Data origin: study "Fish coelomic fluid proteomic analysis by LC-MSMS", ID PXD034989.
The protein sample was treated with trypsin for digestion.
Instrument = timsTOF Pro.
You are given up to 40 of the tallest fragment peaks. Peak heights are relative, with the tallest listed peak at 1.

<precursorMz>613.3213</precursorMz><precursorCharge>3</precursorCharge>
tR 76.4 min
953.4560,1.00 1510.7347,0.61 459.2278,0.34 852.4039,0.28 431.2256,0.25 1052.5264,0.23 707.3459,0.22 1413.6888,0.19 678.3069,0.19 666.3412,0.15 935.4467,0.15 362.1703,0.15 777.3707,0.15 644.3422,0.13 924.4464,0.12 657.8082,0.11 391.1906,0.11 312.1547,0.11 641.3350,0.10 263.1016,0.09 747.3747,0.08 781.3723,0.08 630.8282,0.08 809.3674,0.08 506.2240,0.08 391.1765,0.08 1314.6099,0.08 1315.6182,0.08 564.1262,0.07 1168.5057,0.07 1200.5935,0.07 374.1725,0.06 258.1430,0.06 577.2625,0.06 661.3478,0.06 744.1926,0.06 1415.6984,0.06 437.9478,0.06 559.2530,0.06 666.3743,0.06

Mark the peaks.
391.1765 [y3], 666.3412 [y5], 781.3723 [y6], 391.1906 [y6^2+], 852.4039 [y7], 953.4560 [y8], 1052.5264 [y9], 1314.6099 [y11], 657.8082 [y11^2+], 1413.6888 [y12], 707.3459 [y12^2+], 1510.7347 [y13], 258.1430 [y2-H2O], 935.4467 [y8-H2O], 747.3747 [y13-NH3^2+], 263.1016 [int DF], 312.1547 [int PVD], 362.1703 [int VDF], 506.2240 [int DKFD], 1315.6182 [y11 isotope]

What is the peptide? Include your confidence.
ITLPVDFVTADKFDEK, 99%